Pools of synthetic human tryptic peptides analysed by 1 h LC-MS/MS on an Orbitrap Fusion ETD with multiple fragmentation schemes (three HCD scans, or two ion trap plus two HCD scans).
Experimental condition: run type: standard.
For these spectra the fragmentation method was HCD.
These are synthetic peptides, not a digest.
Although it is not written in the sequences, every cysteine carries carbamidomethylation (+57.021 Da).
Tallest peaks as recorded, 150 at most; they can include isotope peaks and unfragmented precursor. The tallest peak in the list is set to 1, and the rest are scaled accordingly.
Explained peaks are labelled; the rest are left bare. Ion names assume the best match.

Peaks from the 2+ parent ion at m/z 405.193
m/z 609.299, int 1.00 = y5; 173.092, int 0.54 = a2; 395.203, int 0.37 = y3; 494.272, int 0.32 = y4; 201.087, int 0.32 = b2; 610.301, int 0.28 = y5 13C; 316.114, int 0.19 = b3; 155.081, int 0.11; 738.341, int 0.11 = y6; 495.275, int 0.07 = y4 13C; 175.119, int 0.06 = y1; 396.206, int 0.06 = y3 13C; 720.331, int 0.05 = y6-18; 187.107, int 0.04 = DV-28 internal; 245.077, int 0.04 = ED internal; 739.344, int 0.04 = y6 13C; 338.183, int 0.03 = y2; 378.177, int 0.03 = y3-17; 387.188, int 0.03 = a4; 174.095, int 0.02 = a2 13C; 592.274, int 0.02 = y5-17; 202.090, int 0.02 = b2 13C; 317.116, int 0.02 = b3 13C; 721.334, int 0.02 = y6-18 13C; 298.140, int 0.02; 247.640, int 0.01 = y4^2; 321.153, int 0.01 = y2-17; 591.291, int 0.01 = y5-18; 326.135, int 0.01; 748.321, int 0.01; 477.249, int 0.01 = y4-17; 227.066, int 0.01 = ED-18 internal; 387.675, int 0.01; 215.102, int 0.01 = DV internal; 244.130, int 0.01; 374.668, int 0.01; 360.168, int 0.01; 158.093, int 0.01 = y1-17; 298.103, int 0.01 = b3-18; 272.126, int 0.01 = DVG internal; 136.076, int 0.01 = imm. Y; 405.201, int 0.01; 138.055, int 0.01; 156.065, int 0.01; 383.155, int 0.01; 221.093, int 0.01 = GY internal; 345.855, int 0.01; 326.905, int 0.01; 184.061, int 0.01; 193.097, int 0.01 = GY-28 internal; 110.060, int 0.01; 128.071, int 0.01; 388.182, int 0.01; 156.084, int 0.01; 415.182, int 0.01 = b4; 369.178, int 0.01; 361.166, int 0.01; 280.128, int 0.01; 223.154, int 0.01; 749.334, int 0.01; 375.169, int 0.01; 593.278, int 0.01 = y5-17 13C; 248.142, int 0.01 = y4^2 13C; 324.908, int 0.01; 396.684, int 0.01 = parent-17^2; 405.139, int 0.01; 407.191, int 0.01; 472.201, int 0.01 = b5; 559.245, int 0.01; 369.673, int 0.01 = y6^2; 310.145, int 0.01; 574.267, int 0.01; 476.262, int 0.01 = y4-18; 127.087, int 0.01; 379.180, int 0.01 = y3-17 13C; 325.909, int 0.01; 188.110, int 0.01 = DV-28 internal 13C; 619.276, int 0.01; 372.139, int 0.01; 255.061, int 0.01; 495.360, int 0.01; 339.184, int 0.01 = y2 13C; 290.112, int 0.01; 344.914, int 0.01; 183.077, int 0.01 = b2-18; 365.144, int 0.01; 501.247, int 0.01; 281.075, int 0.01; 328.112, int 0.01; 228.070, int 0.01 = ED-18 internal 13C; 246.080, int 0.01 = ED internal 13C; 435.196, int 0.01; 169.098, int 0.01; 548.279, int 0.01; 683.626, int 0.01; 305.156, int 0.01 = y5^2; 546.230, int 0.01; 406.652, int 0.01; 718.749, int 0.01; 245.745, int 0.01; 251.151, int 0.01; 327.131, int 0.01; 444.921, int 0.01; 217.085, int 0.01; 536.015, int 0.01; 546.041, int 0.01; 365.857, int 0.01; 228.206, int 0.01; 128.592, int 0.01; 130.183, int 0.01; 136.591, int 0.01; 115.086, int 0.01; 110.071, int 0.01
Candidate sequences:
1. AEDVGYR, 99%
Explained intensity: 91%
Neutral mass: 808.371 Da
Order not shown by the fragments: none